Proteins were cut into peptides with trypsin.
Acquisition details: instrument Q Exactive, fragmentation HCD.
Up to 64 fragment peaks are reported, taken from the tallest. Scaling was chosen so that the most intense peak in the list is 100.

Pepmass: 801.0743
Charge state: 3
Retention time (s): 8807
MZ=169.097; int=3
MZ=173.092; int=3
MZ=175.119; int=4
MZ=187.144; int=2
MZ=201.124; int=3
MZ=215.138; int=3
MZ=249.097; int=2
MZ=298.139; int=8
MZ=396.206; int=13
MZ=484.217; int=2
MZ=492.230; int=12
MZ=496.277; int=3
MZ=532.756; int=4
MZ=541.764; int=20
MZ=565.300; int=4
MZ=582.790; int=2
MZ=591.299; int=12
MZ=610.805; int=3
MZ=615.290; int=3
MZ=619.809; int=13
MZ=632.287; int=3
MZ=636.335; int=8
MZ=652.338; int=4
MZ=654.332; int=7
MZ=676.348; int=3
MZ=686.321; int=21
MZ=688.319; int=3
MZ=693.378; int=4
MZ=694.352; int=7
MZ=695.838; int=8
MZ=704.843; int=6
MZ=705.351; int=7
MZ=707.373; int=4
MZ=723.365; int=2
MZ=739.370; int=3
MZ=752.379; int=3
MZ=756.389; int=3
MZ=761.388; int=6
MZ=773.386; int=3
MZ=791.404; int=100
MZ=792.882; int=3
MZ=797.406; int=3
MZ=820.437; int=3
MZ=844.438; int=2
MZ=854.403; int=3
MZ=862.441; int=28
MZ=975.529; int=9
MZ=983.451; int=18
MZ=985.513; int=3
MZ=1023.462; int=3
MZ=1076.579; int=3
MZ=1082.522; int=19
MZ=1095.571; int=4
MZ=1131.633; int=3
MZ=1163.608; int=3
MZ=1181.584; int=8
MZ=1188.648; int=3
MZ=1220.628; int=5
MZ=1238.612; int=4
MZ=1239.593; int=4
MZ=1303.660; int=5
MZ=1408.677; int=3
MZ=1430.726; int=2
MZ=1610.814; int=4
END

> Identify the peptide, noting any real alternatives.
DRNQTAPAEVVGSTLAPPLQEAH
Conf.: 99%

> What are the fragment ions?
169.097 internal AP | 173.092 internal TA | 187.144 internal TL-CO | 215.138 internal TL | 298.139 internal PAE | 396.206 y7++ | 484.217 y4+ | 492.230 b9++ | 496.277 internal PAEVV | 532.756 b10-H2O++ | 541.764 b10++ | 565.300 internal PPLQE | 582.790 b11-NH3++ | 591.299 b11++ | 615.290 b5+ | 619.809 b12++ | 636.335 internal PPLQEA | 686.321 b6+ | 694.352 y6+ | 704.843 b14-H2O++ | 705.351 b14-H2O++ isotope | 761.388 b15-H2O++ | 791.404 y7+ | 844.438 y8-H2O+ | 862.441 y8+ | 975.529 y9+ | 983.451 b9+ | 1076.579 y10+ | 1082.522 b10+ | 1163.608 y11+ | 1181.584 b11+ | 1220.628 y12+ | 1238.612 b12+ | 1408.677 b14-H2O+ | 1610.814 b16+

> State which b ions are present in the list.
b5, b6, b9, b10, b11, b12 and b16.

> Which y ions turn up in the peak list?
y4, y6, y7, y8, y9, y10, y11 and y12.

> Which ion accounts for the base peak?
Ion: y7+. m/z: 791.404. Corresponds to the last 7 residues (PPLQEAH), charge 1+.